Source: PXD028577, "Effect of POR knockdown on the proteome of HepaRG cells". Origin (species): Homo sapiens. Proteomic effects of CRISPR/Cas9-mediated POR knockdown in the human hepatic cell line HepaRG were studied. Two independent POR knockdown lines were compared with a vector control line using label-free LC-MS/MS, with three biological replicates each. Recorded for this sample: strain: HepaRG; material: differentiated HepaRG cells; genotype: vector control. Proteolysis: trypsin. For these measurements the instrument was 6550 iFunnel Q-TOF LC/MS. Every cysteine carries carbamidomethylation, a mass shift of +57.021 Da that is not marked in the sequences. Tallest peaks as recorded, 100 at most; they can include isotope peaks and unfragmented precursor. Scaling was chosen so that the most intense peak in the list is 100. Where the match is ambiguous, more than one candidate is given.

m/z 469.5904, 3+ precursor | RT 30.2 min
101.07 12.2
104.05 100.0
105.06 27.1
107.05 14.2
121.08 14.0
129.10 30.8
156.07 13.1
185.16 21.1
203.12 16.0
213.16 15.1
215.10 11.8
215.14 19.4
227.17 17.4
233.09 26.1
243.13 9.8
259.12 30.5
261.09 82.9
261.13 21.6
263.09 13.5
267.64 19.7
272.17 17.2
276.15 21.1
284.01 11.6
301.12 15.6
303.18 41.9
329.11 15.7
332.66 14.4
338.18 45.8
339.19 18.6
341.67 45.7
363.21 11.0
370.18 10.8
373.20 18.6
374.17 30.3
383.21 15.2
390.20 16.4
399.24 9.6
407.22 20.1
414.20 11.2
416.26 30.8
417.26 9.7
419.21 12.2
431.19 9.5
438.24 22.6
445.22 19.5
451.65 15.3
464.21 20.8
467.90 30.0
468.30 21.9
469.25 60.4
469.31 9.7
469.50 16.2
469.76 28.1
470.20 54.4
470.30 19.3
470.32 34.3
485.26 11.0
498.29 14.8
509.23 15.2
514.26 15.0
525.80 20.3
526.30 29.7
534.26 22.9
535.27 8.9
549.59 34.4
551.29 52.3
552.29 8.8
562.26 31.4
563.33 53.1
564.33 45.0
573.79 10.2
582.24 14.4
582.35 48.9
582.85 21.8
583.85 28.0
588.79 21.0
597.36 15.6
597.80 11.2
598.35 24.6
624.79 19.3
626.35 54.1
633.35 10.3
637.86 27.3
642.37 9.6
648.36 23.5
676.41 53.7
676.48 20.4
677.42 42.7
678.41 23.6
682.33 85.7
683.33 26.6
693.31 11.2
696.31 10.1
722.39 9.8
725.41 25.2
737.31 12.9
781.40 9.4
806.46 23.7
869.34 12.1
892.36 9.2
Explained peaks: 104.05 = imm(M), 682.33 = y5, 626.35 = b6, 551.29 = y4, 338.18 = y2, 341.67 = y5^2, 683.33 = y5 isotope, 725.41 = b7, 598.35 = a6, 534.26 = y4-17, 276.15 = y4^2, 185.16 = a2, 588.79 = y10-18^2, 267.64 = y4-17^2, 213.16 = b2, 101.07 = imm(Q), 597.80 = y10^2, 414.20 = int LQGD, 781.40 = y6, 535.27 = y4-17 isotope, 552.29 = y4 isotope
Peptide: VLQGDLVMNVYR
Match probability: 0.90
Other contenders: nothing close
Modifications: none; Share of listed intensity explained: 27%; Cleavages seen: 5 of 11; Protein: Fatty acid synthase (FASN, P49327); Protein positions: 1496-1507; Observed mass: 1405.749 Da
Probably co-isolated: MELFLAGR/2 at m/z 468.75, with 303.18 = y3, 374.17 = b3, 416.26 = y4, 563.33 = y5